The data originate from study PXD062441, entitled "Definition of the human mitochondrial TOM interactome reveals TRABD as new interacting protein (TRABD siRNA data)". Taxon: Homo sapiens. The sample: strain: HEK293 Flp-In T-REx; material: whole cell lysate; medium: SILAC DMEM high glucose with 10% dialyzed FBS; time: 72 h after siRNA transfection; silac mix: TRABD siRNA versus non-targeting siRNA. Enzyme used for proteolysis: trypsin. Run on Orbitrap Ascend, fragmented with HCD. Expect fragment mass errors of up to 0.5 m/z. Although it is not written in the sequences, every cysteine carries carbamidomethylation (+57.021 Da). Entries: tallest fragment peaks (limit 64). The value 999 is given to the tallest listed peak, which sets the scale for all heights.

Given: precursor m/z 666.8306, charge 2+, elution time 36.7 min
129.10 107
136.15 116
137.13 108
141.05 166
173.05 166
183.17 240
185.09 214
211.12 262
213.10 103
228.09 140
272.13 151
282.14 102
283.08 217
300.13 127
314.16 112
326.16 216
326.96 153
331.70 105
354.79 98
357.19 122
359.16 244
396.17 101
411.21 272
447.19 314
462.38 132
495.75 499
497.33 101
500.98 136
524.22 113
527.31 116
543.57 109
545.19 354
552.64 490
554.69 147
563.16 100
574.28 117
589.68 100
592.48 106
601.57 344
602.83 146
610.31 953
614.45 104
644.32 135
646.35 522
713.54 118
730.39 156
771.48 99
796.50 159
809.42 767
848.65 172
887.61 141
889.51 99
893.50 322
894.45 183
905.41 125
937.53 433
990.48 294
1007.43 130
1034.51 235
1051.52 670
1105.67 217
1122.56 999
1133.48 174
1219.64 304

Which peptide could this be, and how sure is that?
LPANQYTWSSR[Label:13C(6)15N(4)]
Reliability: very high
Runners-up: none in contention

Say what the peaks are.
185.09: y1 +R[Label:13C(6)15N(4)]
272.13: y2 +S
359.16: y3 +S
545.19: y4 +W
646.35: y5 +T
809.42: y6 +Y
937.53: y7 +Q
1051.52: y8 +N
1122.56: y9 +A
1219.64: y10 +P
610.31: y10++
211.12: b2 +LP
282.14: b3 +A
396.17: b4 +N
524.22: b5 +Q
527.31: y4-H2O
1034.51: y8-NH3
771.48: b7-NH3
183.17: a2
136.15: imm Y

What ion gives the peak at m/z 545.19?
The peak at m/z 545.19 comes from y4, that is, the last 4 residues (WSSR), charge 1+.